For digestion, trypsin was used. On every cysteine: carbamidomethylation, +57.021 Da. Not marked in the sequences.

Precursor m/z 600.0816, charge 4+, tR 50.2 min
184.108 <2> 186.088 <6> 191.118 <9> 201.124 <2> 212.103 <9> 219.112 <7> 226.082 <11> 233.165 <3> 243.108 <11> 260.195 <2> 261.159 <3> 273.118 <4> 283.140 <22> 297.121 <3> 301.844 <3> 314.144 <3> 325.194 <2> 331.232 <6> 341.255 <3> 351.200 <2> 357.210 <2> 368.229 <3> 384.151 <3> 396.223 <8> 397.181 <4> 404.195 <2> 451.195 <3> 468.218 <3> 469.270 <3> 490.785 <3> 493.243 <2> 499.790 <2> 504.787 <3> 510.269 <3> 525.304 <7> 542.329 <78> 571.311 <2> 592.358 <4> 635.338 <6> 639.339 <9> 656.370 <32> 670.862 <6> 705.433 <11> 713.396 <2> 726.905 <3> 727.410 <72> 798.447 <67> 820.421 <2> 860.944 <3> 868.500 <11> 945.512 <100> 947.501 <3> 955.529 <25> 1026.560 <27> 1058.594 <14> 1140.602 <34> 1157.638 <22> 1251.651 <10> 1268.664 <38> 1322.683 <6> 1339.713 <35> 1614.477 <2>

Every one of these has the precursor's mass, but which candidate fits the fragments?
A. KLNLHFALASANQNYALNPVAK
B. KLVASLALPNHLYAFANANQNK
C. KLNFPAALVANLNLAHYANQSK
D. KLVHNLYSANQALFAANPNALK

D fits best. Matched b and y ions per candidate: 0 for A, 2 for B, 1 for C and 18 for D.

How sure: almost certain
Identified fragments: 260.195 [y2 +LK], 331.232 [y3 +A], 542.329 [y5 +PN], 656.370 [y6 +N], 727.410 [y7 +A], 798.447 [y8 +A], 945.512 [y9 +F], 1058.594 [y10 +L], 341.255 [b3 +KLV], 592.358 [b5 +HN], 705.433 [b6 +L], 868.500 [b7 +Y], 955.529 [b8 +S], 1026.560 [b9 +A], 1140.602 [b10 +N], 1268.664 [b11 +Q], 1339.713 [b12 +A], 726.905 [b13 2+ +L], 525.304 [y5-NH3], 639.339 [y6-NH3], 469.270 [b8-H2O 2+], 504.787 [b9-H2O 2+], 1251.651 [b11-NH3], 1322.683 [b12-NH3], 184.108 [int(NP-CO)], 186.088 [int(AN)], 191.118 [int(FA-CO)], 212.103 [int(NP)], 219.112 [int(FA)], 233.165 [int(LF-CO)], 243.108 [int(NQ)], 261.159 [int(LF)], 273.118 [int(SAN)], 283.140 [int(ANP)], 314.144 [int(ANQ)], 396.223 [int(PNAL)], 397.181 [int(ANPN)]